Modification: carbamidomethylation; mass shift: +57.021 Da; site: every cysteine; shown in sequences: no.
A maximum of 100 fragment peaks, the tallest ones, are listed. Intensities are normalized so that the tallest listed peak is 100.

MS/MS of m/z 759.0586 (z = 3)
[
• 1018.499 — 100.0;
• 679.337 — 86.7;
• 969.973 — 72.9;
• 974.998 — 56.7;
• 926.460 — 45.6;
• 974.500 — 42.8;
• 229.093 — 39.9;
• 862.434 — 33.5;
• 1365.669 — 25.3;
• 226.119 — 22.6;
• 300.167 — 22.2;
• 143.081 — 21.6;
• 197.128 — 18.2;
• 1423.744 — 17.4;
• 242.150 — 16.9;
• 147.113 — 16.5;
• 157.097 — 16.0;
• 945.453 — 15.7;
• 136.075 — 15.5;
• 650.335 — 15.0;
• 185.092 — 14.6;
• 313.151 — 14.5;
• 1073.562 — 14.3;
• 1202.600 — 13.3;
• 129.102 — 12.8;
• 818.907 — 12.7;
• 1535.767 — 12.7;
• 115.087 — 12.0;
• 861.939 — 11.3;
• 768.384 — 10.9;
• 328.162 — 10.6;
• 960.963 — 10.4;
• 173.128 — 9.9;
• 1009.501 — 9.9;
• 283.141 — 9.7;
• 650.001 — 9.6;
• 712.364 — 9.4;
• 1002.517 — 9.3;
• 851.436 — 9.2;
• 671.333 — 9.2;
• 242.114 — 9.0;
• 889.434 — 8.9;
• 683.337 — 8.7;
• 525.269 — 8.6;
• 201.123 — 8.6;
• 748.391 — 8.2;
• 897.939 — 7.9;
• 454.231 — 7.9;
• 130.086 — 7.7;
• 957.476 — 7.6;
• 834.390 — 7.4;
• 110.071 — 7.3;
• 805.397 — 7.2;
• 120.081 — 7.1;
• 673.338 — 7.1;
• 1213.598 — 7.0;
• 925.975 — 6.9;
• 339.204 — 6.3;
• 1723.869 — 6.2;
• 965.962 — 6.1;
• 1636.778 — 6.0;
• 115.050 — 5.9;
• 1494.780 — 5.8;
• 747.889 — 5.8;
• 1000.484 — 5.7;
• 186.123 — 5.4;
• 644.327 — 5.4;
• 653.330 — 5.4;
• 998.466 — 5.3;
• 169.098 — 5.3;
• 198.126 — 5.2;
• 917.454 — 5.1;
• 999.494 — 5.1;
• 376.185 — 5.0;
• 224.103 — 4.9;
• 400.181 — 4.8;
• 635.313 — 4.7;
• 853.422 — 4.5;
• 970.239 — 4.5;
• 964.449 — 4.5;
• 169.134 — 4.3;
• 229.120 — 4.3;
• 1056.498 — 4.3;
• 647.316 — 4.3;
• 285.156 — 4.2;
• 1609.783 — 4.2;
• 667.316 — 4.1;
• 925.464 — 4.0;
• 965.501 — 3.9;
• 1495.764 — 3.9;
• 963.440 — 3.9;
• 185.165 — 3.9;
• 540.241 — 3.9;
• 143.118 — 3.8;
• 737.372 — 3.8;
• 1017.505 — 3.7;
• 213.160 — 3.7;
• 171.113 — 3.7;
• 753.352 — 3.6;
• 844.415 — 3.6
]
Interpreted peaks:
115.05 → b2
120.08 → F immonium
129.10 → y1-H2O
130.09 → y1-NH3
136.08 → Y immonium
147.11 → y1
229.09 → b3
300.17 → y5-H2O++
328.16 → b4
454.23 → internal-PQLD
525.27 → internal-PQLDA
712.36 → y12++
747.89 → y13++
748.39 → y13++ iso1
805.40 → y14++
851.44 → y7
853.42 → y15-NH3++
861.94 → y15++
917.45 → y16-NH3++
925.98 → y16++
965.50 → y17-H2O++
974.50 → y17++
975.00 → y17++ iso1
1213.60 → y10
1423.74 → y12
1494.78 → y13
1609.78 → y14
Peptide candidates:
  GGNVPQLDAPISQFYADRAQK	0.90
Modifications: none | Elemental formula: C100H155N29O32 | Intensity explained: 29% | Order not shown by the fragments: P10-I11, S12-F14, Y15-Q20
Likely also present: AAVPSGASTGIYEALELRDNDK (3+, m/z 759.72): b2 143.08, b3 242.15, b4 339.20, y3 376.19, y7 889.43, y8 1002.52, y9 1073.56, y10 1202.60, y11 1365.67, y13 1535.77

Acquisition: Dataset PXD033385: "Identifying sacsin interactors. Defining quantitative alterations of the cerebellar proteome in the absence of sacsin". The study's record names Homo sapiens and Mus musculus. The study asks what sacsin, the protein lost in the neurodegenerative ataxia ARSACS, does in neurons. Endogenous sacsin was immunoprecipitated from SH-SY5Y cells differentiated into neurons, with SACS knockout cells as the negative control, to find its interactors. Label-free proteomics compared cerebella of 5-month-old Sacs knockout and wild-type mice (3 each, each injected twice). The digest was prepared with trypsin. The method of fragmentation was HCD.